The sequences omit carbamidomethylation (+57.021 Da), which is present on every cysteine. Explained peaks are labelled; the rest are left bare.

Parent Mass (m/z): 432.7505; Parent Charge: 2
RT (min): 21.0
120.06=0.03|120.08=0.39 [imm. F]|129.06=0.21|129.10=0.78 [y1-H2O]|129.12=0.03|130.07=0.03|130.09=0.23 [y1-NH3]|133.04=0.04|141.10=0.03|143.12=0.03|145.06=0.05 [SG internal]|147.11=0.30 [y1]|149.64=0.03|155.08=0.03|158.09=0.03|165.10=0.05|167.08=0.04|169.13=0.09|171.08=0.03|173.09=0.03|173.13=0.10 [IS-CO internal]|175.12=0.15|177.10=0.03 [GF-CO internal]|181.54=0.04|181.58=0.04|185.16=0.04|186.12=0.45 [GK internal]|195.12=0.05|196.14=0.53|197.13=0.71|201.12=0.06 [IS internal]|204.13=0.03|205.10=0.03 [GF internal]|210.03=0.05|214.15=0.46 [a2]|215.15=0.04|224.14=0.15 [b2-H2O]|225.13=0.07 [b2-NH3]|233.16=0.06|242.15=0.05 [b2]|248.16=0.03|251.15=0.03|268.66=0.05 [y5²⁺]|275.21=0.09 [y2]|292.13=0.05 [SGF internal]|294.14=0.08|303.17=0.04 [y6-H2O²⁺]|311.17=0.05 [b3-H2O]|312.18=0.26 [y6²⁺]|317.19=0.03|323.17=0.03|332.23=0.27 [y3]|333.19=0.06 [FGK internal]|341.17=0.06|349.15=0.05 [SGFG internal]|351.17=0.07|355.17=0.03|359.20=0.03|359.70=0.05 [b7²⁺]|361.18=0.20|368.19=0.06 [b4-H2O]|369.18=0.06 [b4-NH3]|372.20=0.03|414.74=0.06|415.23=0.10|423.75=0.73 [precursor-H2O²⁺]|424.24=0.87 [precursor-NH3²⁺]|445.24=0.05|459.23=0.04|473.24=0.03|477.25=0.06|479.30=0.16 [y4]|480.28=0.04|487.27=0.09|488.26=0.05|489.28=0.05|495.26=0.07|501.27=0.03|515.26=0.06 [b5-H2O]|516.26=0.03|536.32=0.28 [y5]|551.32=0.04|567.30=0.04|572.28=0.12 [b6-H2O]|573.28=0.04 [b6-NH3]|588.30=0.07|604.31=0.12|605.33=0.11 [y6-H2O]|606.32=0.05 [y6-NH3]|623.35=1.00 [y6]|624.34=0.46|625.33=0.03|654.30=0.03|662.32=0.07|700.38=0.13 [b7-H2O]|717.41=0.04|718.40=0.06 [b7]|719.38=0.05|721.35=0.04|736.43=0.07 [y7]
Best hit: QISGFGKK
Chance of being right: 0.99
Mods: none
Theoretical neutral mass: 863.4865 Da
Error: -0.1 ppm
Bond coverage: 7 of 7
Protein match: Membrane cofactor protein (CD46, P15529)
Taxon: Homo sapiens
Order taken from the database: none

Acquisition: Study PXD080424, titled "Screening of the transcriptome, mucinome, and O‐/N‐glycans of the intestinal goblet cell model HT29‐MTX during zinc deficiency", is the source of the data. Species sampled: Homo sapiens. The enzyme used for digestion was trypsin. Instrument used: Orbitrap Eclipse. Fragmentation used: HCD.